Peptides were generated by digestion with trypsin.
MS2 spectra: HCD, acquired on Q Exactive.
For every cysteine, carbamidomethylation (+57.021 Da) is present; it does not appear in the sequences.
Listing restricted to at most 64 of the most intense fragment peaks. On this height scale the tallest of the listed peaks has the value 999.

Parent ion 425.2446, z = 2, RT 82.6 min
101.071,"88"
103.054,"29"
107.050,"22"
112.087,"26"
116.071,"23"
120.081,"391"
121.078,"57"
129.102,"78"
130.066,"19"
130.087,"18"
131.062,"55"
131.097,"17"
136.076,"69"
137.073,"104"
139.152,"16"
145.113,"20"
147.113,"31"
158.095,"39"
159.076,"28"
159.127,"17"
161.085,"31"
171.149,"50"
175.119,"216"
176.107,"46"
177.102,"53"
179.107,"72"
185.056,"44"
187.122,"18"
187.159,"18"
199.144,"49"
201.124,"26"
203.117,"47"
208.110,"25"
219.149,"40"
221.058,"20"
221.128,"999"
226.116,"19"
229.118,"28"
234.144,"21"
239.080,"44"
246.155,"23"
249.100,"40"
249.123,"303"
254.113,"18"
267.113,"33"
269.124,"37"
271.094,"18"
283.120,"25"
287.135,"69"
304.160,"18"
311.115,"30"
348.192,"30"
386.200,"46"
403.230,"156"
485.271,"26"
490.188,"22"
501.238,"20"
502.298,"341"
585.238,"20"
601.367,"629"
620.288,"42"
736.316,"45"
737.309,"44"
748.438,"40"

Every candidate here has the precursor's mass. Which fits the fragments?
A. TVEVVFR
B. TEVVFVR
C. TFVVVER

Answer: C

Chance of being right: 99%
Peak annotations: 175.119 (y1), 304.160 (y2), 403.230 (y3), 502.298 (y4), 601.367 (y5), 748.438 (y6), 249.123 (b2), 348.192 (b3), 158.095 (y1-NH3), 287.135 (y2-NH3), 386.200 (y3-NH3), 485.271 (y4-NH3), 221.128 (a2), 171.149 (internal-VV-CO), 199.144 (internal-VV), 201.124 (internal-VE-CO), 229.118 (internal-VE), 112.087 (immonium R-NH3), 120.081 (immonium F)